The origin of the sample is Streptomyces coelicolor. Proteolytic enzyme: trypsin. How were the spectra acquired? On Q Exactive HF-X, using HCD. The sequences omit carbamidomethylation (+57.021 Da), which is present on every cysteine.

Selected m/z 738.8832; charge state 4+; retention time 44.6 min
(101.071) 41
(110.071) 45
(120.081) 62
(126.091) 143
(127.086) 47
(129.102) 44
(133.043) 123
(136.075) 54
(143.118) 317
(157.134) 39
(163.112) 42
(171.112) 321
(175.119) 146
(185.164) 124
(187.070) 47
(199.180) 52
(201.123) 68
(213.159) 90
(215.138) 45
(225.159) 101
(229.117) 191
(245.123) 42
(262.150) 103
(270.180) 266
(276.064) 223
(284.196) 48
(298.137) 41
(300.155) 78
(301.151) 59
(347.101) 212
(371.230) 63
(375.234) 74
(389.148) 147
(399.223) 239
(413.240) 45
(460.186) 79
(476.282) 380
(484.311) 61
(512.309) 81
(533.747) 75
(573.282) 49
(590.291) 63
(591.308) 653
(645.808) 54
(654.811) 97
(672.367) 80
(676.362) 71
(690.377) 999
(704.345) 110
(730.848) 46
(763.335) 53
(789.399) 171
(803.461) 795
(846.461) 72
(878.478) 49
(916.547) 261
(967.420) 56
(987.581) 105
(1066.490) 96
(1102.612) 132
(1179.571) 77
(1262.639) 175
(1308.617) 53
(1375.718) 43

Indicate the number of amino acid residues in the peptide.
It has 28 residues.

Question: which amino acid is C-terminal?
R = arginine.

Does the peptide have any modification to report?
Yes. What should be reported: acetylation on K13.

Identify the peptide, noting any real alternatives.
1. GLVEIGEGAHGSK(+42.01)SNVLCDALLVDTISR (prob. 99%)

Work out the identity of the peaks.
690.377 = y6, 803.461 = y7, 591.308 = y5, 476.282 = y4, 171.112 = b2, 143.118 = a2, 270.180 = b3, 916.547 = y8, 399.223 = b4, 276.064 = internal CD, 347.101 = internal CDA, 229.117 = internal VE, 1262.639 = y11, 789.399 = b16^2+, 389.148 = internal LCD, 175.119 = y1, 126.091 = immonium K(ac)-NH3, 1102.612 = y10, 185.164 = internal LV-CO, 133.043 = immonium C(cam), 987.581 = y9, 262.150 = y2, 213.159 = internal LV, 512.309 = b5, 672.367 = y6-H2O, 460.186 = internal LCDA, 300.155 = internal EIG, 375.234 = y3, 201.123 = internal IS, 371.230 = a4, 484.311 = a5, 301.151 = internal SNV, 187.070 = internal GE, 110.071 = immonium H, 413.240 = internal DALL, 215.138 = internal TI, 1375.718 = y12, 245.123 = y2-NH3

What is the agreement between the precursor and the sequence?
The expected m/z is 738.8828, making the error +0.5 ppm.

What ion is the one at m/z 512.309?
Peak at m/z 512.309, assigned b5: the first 5 residues (GLVEI), charge 1+.